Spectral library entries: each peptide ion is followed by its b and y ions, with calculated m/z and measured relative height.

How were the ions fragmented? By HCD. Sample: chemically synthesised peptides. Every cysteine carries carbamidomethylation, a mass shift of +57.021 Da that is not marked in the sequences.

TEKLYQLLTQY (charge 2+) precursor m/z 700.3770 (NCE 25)
[182.0812, 696] [y(1)]; [231.0975, 174] [b(2)]; [310.1397, 913] [y(2)]; [359.1925, 145] [b(3)]
[411.1874, 1000] [y(3)]; [438.7449, 174] [b(7) 2+]; [472.2766, 304] [b(4)]; [495.2870, 116] [b(8) 2+]
[524.2715, 174] [y(4)]; [545.8108, 203] [b(9) 2+]; [635.3399, 420] [b(5)]; [637.3555, 246] [y(5)]
[763.3985, 362] [b(6)]; [765.4141, 232] [y(6)]; [876.4825, 609] [b(7)]; [989.5666, 710] [b(8)]
[1090.6143, 261] [b(9)]

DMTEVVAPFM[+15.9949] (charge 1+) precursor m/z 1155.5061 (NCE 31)
[166.0532, 180] [y(1)]; [247.0747, 30] [b(2)]; [313.1216, 250] [y(2)]; [348.1224, 30] [b(3)]
[410.1744, 1000] [y(3)]; [477.1650, 170] [b(4)]; [481.2115, 400] [y(4)]; [576.2334, 190] [b(5)]
[675.3018, 40] [b(6)]

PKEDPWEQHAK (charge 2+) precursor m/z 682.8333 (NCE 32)
[147.1128, 60] [y(1)]; [218.1499, 130] [y(2)]; [226.1550, 450] [b(2)]; [284.1423, 30] [b(5) 2+]
[355.2088, 370] [y(3)]; [448.2247, 50] [y(7) 2+]; [470.2245, 510] [b(4)]; [483.2674, 110] [y(4)]
[570.2595, 30] [y(9) 2+]; [574.2620, 70] [b(9) 2+]; [609.7805, 100] [b(10) 2+]; [612.3100, 110] [y(5)]
[634.3069, 280] [y(10) 2+]; [753.3566, 20] [b(6)]; [798.3893, 70] [y(6)]; [882.3992, 50] [b(7)]
[895.4421, 1000] [y(7)]; [1010.4690, 250] [y(8)]; [1139.5116, 340] [y(9)]; [1147.5167, 40] [b(9)]
[1218.5538, 20] [b(10)]; [1267.6066, 50] [y(10)]

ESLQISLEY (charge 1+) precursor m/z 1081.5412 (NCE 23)
[311.1237, 30] [y(2)]; [330.1660, 60] [b(3)]; [458.2245, 390] [b(4)]; [511.2399, 30] [y(4)]
[571.3086, 770] [b(5)]; [624.3239, 230] [y(5)]; [658.3406, 390] [b(6)]; [752.3825, 130] [y(6)]
[771.4247, 480] [b(7)]; [865.4666, 80] [y(7)]; [900.4673, 1000] [b(8)]

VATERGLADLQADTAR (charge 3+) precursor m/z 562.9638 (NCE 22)
[171.1128, 190] [b(2)]; [175.1190, 10] [y(1)]; [246.1561, 10] [y(2)]; [272.1605, 10] [b(3)]
[331.1668, 150] [y(6) 2+]; [347.2037, 70] [y(3)]; [364.2085, 10] [b(7) 2+]; [387.7089, 130] [y(7) 2+]
[399.7271, 20] [b(8) 2+]; [445.2223, 30] [y(8) 2+]; [457.2405, 320] [b(9) 2+]; [462.2307, 310] [y(4)]
[513.7825, 210] [b(10) 2+]; [533.2678, 1000] [y(5)]; [577.8118, 410] [b(11) 2+]; [613.3304, 150] [b(12) 2+]
[614.3256, 10] [b(6)]; [661.3264, 570] [y(6)]; [670.8439, 30] [b(13) 2+]; [708.3655, 40] [y(13) 2+]
[727.4097, 70] [b(7)]; [758.8893, 800] [y(14) 2+]; [774.4105, 80] [y(7)]; [794.4079, 320] [y(15) 2+]
[798.4468, 120] [b(8)]; [889.4374, 70] [y(8)]; [913.4738, 410] [b(9)]; [960.4745, 40] [y(9)]
[1026.5579, 210] [b(10)]

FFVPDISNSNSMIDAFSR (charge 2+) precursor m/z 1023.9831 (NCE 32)
[175.1190, 60] [y(1)]; [262.1510, 120] [y(2)]; [295.1441, 1000] [b(2)]; [394.2125, 70] [b(3)]
[409.2194, 100] [y(3)]; [480.2565, 400] [y(4)]; [595.2834, 220] [y(5)]; [708.3675, 120] [y(6)]
[721.3406, 10] [y(13) 2+]; [827.3805, 380] [y(15) 2+]; [839.4080, 100] [y(7)]; [876.9147, 60] [y(16) 2+]
[926.4400, 160] [y(8)]; [1040.4829, 150] [y(9)]; [1127.5150, 180] [y(10)]; [1241.5579, 180] [y(11)]
[1328.5900, 440] [y(12)]; [1441.6740, 120] [y(13)]; [1556.7009, 70] [y(14)]; [1653.7537, 500] [y(15)]
[1752.8221, 10] [y(16)]

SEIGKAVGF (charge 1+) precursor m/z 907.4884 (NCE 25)
[217.0819, 70] [b(2)]; [330.1660, 80] [b(3)]; [387.1874, 100] [b(4)]; [515.2824, 220] [b(5)]
[521.3082, 60] [y(5)]; [578.3297, 160] [y(6)]; [586.3195, 630] [b(6)]; [685.3879, 1000] [b(7)]
[691.4138, 150] [y(7)]; [742.4094, 200] [b(8)]

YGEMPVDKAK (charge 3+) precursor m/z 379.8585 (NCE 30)
[147.1128, 100] [y(1)]; [218.1499, 190] [y(2)]; [221.0921, 200] [b(2)]; [329.2001, 460] [y(6) 2+]
[346.2449, 230] [y(3)]; [350.1347, 500] [b(3)]; [394.7204, 90] [y(7) 2+]; [461.2718, 440] [y(4)]
[481.1751, 120] [b(4)]; [487.7524, 10] [y(9) 2+]; [560.3402, 250] [y(5)]; [578.2279, 30] [b(5)]
[657.3930, 1000] [y(6)]; [788.4335, 120] [y(7)]

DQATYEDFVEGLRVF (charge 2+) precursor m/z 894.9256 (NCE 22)
[166.0863, 30] [y(1)]; [244.0928, 800] [b(2)]; [265.1547, 260] [y(2)]; [315.1299, 570] [b(3)]
[416.1776, 550] [b(4)]; [421.2558, 1000] [y(3)]; [534.3398, 100] [y(4)]; [579.2409, 120] [b(5)]
[591.3613, 660] [y(5)]; [708.2835, 200] [b(6)]; [720.4039, 770] [y(6)]; [737.8643, 30] [y(12) 2+]
[762.8519, 560] [b(13) 2+]; [773.3828, 90] [y(13) 2+]; [812.3861, 570] [b(14) 2+]; [819.4723, 290] [y(7)]
[823.3104, 100] [b(7)]; [837.4121, 30] [y(14) 2+]; [966.5407, 220] [y(8)]; [970.3788, 160] [b(8)]
[1069.4473, 250] [b(9)]; [1081.5676, 380] [y(9)]; [1198.4899, 130] [b(10)]; [1210.6102, 460] [y(10)]
[1255.5114, 50] [b(11)]; [1368.5955, 140] [b(12)]; [1373.6736, 290] [y(11)]; [1474.7213, 160] [y(12)]
[1524.6965, 30] [b(13)]; [1545.7584, 70] [y(13)]

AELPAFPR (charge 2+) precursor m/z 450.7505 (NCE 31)
[175.1190, 20] [y(1)]; [201.0870, 520] [b(2)]; [272.1717, 40] [y(2)]; [294.1686, 520] [y(5) 2+]
[314.1711, 30] [b(3)]; [350.7107, 40] [y(6) 2+]; [419.2401, 100] [y(3)]; [490.2773, 170] [y(4)]
[587.3300, 1000] [y(5)]; [700.4141, 150] [y(6)]

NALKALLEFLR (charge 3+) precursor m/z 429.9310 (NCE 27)
[175.1190, 210] [y(1)]; [186.0873, 140] [b(2)]; [218.1394, 60] [y(3) 2+]; [288.2030, 160] [y(2)]
[299.1714, 60] [b(3)]; [339.2027, 50] [y(5) 2+]; [427.2664, 20] [b(4)]; [435.2714, 730] [y(3)]
[495.3108, 210] [y(8) 2+]; [498.3035, 70] [b(5)]; [551.8528, 200] [y(9) 2+]; [557.3370, 20] [b(10) 2+]
[564.3140, 1000] [y(4)]; [587.3713, 130] [y(10) 2+]; [611.3875, 190] [b(6)]; [677.3981, 280] [y(5)]
[724.4716, 30] [b(7)]; [790.4822, 140] [y(6)]; [853.5142, 10] [b(8)]; [861.5193, 350] [y(7)]
[989.6143, 20] [y(8)]